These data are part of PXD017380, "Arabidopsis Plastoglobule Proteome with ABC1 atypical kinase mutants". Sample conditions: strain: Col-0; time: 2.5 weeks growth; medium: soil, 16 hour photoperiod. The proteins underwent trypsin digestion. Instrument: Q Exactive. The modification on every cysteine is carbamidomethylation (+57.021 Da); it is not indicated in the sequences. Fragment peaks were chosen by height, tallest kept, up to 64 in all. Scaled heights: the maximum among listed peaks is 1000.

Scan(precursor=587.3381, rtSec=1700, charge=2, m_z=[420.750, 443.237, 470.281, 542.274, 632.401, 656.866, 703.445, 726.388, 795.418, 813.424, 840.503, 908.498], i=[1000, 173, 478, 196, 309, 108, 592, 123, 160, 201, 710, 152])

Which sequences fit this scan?
1. YAVHALASITK (0.99)

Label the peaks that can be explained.
420.750  y8^2
470.281  y9^2
542.274  b5
632.401  y6
703.445  y7
726.388  b7
795.418  b8-18
813.424  b8
840.503  y8
908.498  b9-18

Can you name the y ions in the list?
y6, y7, y8 and y9.

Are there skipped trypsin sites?
Zero missed sites.

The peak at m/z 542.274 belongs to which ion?
m/z 542.274 represents b5, namely the first 5 residues (YAVHA), charge 1+.